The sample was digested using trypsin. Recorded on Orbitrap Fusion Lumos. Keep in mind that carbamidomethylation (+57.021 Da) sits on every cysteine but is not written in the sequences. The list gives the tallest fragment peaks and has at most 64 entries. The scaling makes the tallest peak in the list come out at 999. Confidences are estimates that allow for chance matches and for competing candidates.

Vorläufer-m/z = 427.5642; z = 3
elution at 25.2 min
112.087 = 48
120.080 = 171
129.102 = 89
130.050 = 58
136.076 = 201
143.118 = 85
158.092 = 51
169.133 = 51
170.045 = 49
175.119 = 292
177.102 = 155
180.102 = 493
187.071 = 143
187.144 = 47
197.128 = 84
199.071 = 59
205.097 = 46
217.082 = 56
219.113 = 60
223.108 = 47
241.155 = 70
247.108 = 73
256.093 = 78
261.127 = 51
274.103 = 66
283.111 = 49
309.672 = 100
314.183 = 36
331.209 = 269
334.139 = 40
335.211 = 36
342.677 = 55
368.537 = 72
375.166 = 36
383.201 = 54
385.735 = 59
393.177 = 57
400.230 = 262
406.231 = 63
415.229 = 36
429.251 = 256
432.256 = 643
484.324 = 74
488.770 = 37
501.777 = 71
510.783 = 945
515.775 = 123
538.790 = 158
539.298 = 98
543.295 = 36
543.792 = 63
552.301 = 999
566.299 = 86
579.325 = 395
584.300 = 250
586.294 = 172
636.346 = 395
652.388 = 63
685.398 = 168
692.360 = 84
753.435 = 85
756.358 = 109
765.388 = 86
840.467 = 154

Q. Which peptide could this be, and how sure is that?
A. IM(+15.99)YSTLRPGAR
Estimated confidence: very high, 99%

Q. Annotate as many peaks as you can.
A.
y10-64(2+)	552.301
y9(2+)	510.783
y1	175.119
y4	400.230
y8(2+)	429.251
y10(2+)	584.300
immonium Y	136.076
y8-17	840.467
y7-17	753.435
b2-64	197.128
y9-18(2+)	501.777
y6-17	652.388
precursor-64(3+)	406.231
y7(2+)	385.735
y4-17	383.201
b2	261.127
y1-17	158.092
immonium R-17	112.087
y6(2+)	335.211
Probably mixed in: SEGFTGVR, 2+, precursor 426.71. Ions: b2 217.082, b3 274.103, y3 331.209, y4 432.256, y5 579.325, y6 636.346, y7 765.388